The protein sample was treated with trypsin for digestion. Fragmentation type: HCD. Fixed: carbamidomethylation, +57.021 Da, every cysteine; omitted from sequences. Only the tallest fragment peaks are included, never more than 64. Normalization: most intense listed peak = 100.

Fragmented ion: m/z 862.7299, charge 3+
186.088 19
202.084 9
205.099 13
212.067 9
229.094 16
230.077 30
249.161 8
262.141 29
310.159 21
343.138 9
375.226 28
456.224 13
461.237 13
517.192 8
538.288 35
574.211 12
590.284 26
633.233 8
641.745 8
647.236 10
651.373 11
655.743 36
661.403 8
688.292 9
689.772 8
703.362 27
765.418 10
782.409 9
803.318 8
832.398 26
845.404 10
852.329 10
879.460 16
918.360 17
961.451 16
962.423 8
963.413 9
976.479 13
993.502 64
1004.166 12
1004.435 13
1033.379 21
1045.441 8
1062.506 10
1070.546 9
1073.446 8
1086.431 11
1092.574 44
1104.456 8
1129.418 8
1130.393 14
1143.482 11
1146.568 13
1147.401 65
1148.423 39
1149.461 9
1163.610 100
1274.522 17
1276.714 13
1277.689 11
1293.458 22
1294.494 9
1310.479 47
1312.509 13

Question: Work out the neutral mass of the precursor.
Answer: Neutral mass = 3 × (m/z − 1.00728) = 2585.168 Da.

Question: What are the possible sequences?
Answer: DNDNKTDDDNYIAVNNNLYLDK
Estimated probability: 0.99

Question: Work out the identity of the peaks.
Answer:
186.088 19 unassigned
202.084 9 a2
205.099 13 unassigned
212.067 9 b2-H2O
229.094 16 int(NN)
230.077 30 b2
249.161 8 unassigned
262.141 29 y2
310.159 21 unassigned
343.138 9 int(NNN)
375.226 28 y3
456.224 13 int(NNNL)
461.237 13 unassigned
517.192 8 b9^2+
538.288 35 y4
574.211 12 b10^2+
590.284 26 unassigned
633.233 8 unassigned
641.745 8 unassigned
647.236 10 b11-NH3^2+
651.373 11 y5
655.743 36 b11^2+
661.403 8 unassigned
688.292 9 b6
689.772 8 unassigned
703.362 27 unassigned
765.418 10 y6
782.409 9 unassigned
803.318 8 b7
832.398 26 unassigned
845.404 10 unassigned
852.329 10 unassigned
879.460 16 y7
918.360 17 unassigned
961.451 16 unassigned
962.423 8 unassigned
963.413 9 unassigned
976.479 13 y8-NH3
993.502 64 y8
1004.166 12 unassigned
1004.435 13 unassigned
1033.379 21 b9
1045.441 8 unassigned
1062.506 10 unassigned
1070.546 9 unassigned
1073.446 8 unassigned
1086.431 11 unassigned
1092.574 44 y9
1104.456 8 unassigned
1129.418 8 b10-H2O
1130.393 14 b10-NH3
1143.482 11 unassigned
1146.568 13 unassigned
1147.401 65 unassigned
1148.423 39 unassigned
1149.461 9 unassigned
1163.610 100 y10
1274.522 17 unassigned
1276.714 13 unassigned
1277.689 11 unassigned
1293.458 22 b11-NH3
1294.494 9 unassigned
1310.479 47 b11
1312.509 13 unassigned

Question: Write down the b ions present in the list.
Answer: b2, b6, b7, b9, b10 and b11.

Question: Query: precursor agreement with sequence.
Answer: Theoretical m/z 862.7245; mass error +6.2 ppm.

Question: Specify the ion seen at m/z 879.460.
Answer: You are looking at y7 at m/z 879.460, which corresponds to the last 7 residues (NNLYLDK), charge 1+.

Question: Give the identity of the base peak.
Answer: The m/z 1163.610 peak is y10, meaning the last 10 residues (AVNNNLYLDK), charge 1+.